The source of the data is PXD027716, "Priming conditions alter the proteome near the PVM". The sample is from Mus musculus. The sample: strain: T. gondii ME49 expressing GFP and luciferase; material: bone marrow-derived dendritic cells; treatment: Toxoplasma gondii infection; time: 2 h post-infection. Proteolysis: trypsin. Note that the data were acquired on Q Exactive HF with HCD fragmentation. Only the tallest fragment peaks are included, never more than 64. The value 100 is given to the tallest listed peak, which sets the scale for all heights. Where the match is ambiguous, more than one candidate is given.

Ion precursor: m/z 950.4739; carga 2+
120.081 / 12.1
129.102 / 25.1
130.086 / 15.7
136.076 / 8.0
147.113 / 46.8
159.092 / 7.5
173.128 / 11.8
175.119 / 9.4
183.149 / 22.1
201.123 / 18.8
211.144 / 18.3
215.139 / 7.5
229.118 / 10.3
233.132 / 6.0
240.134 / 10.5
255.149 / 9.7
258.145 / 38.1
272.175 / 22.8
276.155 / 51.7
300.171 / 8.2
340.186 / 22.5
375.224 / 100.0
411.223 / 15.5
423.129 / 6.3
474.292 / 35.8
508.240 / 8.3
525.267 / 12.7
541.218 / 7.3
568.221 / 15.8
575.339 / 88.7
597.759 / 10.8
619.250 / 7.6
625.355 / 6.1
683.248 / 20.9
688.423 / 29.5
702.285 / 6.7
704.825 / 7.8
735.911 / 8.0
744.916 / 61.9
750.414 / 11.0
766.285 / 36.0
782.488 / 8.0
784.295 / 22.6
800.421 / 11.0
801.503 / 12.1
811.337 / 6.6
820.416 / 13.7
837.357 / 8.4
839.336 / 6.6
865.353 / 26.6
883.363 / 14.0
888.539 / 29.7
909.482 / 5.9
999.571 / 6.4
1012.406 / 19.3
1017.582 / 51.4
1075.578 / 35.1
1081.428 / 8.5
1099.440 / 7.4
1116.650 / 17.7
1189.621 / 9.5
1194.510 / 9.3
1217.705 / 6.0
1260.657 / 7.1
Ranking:
1) M[Oxidation]LC[Trioxidation]RDTVESLITVVEK	85%
Mods: oxidation on M1 and trioxidation on C3
Formula: C78H138N20O30S2
Monoisotopic mass: 1898.9329 Da
Mass error: +0.2 ppm
Explained intensity: 75%
Cleavages seen: 14 of 15
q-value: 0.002
Protein: Cis-aconitate decarboxylase (Acod1, P54987)
Taxon: Mus musculus
Observed mass: 1898.933 Da
Stretches of unproven order: M1-L2
Ion assignments:
| m/z | ion |
|---|---|
| 129.102 | y1-H2O |
| 130.086 | y1-NH3 |
| 147.113 | y1 |
| 173.128 | internal-TV-CO |
| 201.123 | internal-TV |
| 215.139 | internal-IT |
| 229.118 | internal-VE |
| 233.132 | a2 |
| 258.145 | y2-H2O |
| 276.155 | y2 |
| 375.224 | y3 |
| 423.129 | internal-C[Trioxidation]RD |
| 474.292 | y4 |
| 541.218 | b9-H2O++ |
| 568.221 | b4 |
| 575.339 | y5 |
| 597.759 | b10-H2O++ |
| 619.250 | b5-CH4SO |
| 683.248 | b5 |
| 688.423 | y6 |
| 704.825 | b12-H2O++ |
| 735.911 | y13-H2O++ |
| 744.916 | y13++ |
| 766.285 | b6-H2O |
| 784.295 | b6 |
| 801.503 | y7 |
| 820.416 | y14++ |
| 865.353 | b7-H2O |
| 883.363 | b7 |
| 888.539 | y8 |
| 999.571 | y9-H2O |
| 1012.406 | b8 |
| 1017.582 | y9 |
| 1081.428 | b9-H2O |
| 1099.440 | b9 |
| 1116.650 | y10 |
| 1194.510 | b10-H2O |
| 1217.705 | y11 |